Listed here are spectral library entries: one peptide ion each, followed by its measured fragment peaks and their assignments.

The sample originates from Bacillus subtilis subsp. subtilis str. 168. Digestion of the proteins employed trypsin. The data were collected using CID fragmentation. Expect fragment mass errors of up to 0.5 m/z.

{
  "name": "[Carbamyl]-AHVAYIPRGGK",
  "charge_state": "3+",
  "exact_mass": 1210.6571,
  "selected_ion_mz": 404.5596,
  "masses": [129.09, 136.06, 147.07, 209.06, 235.16, 248.40, 249.10, 252.03, 257.71, 308.15, 314.37, 323.30, 334.23, 351.14, 363.51, 365.54, 366.64, 369.03, 374.37, 375.63, 378.54, 382.07, 382.99, 383.68, 384.32, 386.24, 387.16, 389.12, 390.32, 391.15, 392.47, 393.43, 395.76, 397.91, 398.93, 419.34, 422.20, 431.39, 457.75, 458.64, 475.40, 480.90, 485.31, 496.36, 497.33, 498.59, 499.41, 500.86, 514.32, 515.34, 520.76, 523.21, 526.48, 532.56, 533.38, 541.36, 542.42, 549.28, 549.94, 568.37, 585.22, 586.35, 627.51, 790.49],
  "heights": [2, 2, 2, 5, 3, 2, 2, 15, 6, 2, 3, 1, 2, 10, 2, 1, 59, 2, 4, 2, 4, 2, 6, 2, 4, 13, 4, 10, 100, 3, 2, 3, 23, 4, 6, 2, 7, 34, 3, 2, 2, 44, 2, 7, 4, 2, 2, 2, 41, 8, 3, 2, 3, 3, 4, 2, 13, 7, 4, 2, 23, 5, 4, 2],
  "label": ["", "immonium Y", "", "", "", "", "", "b2", "y5²⁺", "", "", "", "", "b3", "", "", "y10³⁺", "", "", "", "", "", "", "", "", "", "", "b7-H2O²⁺", "", "", "", "", "y7²⁺", "", "", "", "b4", "y8²⁺", "", "", "", "y9²⁺", "", "", "", "", "", "", "y5", "y5 isotope", "", "", "", "", "b10²⁺", "", "", "y10²⁺", "", "", "b5", "b5 isotope", "y6", "y7"]
}
Assignment confidence: 0.85